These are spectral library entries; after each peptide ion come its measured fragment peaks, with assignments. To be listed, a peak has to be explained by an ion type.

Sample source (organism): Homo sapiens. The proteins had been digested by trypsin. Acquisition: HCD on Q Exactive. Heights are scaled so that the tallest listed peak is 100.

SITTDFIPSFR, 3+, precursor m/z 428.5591
> 120.081(23) F immonium
> 157.097(1) internal PS-28
> 158.093(1) y1-17
> 173.129(28) a2
> 175.120(11) y1
> 185.092(5) internal PS
> 201.124(7) b2
> 203.103(4) internal TT
> 207.113(1) internal SF-28
> 217.082(1) internal TD
> 235.109(3) internal SF
> 253.640(22) y4^2+
> 263.103(1) internal DF
> 284.162(3) b3-18
> 300.120(6) internal TTD-18
> 302.171(3) b3
> 305.161(2) y2-17
> 318.129(9) internal TTD
> 322.187(4) y2
> 364.151(3) internal TDF
> 409.220(17) y3
> 465.200(4) internal TTDF
> 488.260(4) y4-18
> 489.249(7) y4-17
> 500.235(5) b5-18
> 506.273(100) y4
> 518.247(4) b5
> 619.351(1) y5
> 647.302(4) b6-18
> 665.316(2) b6
> 766.427(1) y6
ID confidence: 99%